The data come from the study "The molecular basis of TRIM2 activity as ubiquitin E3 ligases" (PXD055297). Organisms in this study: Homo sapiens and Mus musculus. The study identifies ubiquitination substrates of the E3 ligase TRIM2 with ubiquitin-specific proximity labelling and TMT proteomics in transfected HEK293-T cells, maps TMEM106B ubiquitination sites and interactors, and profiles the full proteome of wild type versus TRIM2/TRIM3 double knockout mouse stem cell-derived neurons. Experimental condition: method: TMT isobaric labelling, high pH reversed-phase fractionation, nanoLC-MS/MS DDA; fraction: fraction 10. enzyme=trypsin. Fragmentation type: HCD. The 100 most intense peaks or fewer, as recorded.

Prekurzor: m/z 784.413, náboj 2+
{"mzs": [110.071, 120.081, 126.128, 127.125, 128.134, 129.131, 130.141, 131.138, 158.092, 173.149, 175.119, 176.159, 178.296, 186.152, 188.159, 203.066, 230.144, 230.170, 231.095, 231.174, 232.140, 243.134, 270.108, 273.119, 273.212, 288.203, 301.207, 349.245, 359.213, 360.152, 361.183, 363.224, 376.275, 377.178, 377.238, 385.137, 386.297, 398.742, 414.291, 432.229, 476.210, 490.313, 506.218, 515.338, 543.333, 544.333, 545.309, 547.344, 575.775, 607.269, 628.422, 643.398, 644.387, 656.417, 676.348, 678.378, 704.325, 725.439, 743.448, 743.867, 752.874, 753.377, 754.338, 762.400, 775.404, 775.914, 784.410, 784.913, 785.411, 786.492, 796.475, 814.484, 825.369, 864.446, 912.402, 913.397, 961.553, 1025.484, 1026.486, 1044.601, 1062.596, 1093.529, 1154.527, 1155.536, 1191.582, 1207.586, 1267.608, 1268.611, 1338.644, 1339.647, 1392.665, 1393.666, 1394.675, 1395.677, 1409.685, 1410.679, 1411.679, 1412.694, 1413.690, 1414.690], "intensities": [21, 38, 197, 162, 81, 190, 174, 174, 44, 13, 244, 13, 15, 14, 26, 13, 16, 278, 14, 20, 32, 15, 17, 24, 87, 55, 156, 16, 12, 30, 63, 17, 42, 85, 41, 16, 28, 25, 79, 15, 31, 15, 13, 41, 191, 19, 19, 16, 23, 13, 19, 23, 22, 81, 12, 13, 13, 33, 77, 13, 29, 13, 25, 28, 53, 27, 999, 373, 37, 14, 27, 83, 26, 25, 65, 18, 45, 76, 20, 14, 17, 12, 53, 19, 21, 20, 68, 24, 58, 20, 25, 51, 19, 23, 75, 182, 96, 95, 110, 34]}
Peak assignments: 175.119 y1; 377.178 y3; 506.218 y4; 607.269 y5; 754.338 y6; 825.369 y7; 912.402 y8; 1025.484 y9; 1154.527 y10; 1267.608 y11; 301.207 b1; 414.291 b2; 543.333 b3; 656.417 b4; 743.448 b5; 814.484 b6; 961.553 b7; 1062.596 b8; 158.092 y1-NH3; 273.119 y2-NH3; 360.152 y3-NH3; 725.439 b5-H2O; 796.475 b6-H2O; 1044.601 b8-H2O; 273.212 a1; 386.297 a2; 515.338 a3; 628.422 a4; 786.492 a6; 775.404 p-H2O++; 784.410 p++; 203.066 int(SD); 231.095 int(TE); 243.134 int(LE); 120.081 F immonium; 230.170 intact tag; 126.128 tag reporter; 127.125 tag reporter; 128.134 tag reporter; 129.131 tag reporter; 130.141 tag reporter; 131.138 tag reporter; 231.174 intact tag isotope; 544.333 b3 isotope; 784.913 p++ isotope; 785.411 p++ 2nd isotope; 1026.486 y9 isotope; 1155.536 y10 isotope; 1268.611 y11 isotope
Peptide: [TMT6plex]-ALEISAFTESDR 99%
Backbone bonds with an ion: 10 of 11; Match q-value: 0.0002